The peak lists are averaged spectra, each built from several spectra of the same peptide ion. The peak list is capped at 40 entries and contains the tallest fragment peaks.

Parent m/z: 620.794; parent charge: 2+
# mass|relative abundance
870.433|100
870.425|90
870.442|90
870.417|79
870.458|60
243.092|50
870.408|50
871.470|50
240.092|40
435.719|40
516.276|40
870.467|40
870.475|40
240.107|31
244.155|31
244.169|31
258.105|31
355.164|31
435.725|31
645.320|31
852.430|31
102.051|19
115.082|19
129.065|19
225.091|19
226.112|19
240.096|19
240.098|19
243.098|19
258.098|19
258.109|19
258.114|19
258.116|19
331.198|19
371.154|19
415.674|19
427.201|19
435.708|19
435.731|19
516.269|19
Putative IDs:
1. [+42.0106]-AEQPQEGGASPK - secure, 99%
Mods: acetylation on the N-terminus | Formula: C51H81N15O21 | Share of listed intensity explained: 29% | Residues the ladder does not order: A1-E2, P4-Q5, G7-A9, P11-K12
Peaks accounted for: {"870.433": "y(9)", "435.719": "y(9) 2+", "516.276": "y(6)", "244.169": "y(2)", "355.164": "internal-EQP", "645.320": "y(7)", "852.430": "y(9)-H2O", "225.091": "b(2)-H2O", "243.098": "b(2)", "331.198": "y(3)", "371.154": "b(3)", "427.201": "y(9)-NH3 2+"}

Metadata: Source species: Zea mays. Method used for fragmentation: CID.